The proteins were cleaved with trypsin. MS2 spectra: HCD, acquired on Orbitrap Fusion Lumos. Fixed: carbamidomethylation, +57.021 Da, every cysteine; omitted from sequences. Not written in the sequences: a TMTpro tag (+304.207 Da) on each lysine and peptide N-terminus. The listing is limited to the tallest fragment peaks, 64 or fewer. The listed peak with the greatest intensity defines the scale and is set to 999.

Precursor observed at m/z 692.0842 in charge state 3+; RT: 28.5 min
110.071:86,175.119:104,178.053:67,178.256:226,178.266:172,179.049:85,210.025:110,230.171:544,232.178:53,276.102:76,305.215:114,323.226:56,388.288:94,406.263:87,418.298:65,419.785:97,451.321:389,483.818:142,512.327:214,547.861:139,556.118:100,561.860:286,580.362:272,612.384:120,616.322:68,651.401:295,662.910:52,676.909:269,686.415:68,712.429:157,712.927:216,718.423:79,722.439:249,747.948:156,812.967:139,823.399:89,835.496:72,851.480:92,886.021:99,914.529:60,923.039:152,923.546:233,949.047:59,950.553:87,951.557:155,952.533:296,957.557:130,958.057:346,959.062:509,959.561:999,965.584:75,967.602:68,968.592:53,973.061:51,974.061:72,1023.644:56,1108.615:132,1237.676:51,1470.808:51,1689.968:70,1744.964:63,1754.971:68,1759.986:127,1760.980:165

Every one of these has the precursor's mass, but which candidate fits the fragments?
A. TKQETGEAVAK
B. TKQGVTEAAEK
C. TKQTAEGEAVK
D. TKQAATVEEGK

Pick B, TKQGVTEAAEK. b and y ions matched to peaks: 5 for A, 17 for B, 5 for C and 5 for D.

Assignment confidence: very strong, 99%
Assigned peaks:
* 451.32 = y1
* 952.53 = y6
* 651.40 = y3
* 561.86 = b5²⁺
* 580.36 = y2
* 676.91 = b7²⁺
* 722.44 = y4
* 712.93 = b8²⁺+i
* 512.33 = b4²⁺
* 712.43 = b8²⁺
* 747.95 = b9²⁺
* 483.82 = b3²⁺
* 1108.62 = y8
* 612.38 = b6²⁺
* 305.22 = tag ion
* 419.79 = b2²⁺
* 851.48 = y5
* 406.26 = b1
* 686.42 = prec-NH3³⁺
* 1023.64 = b4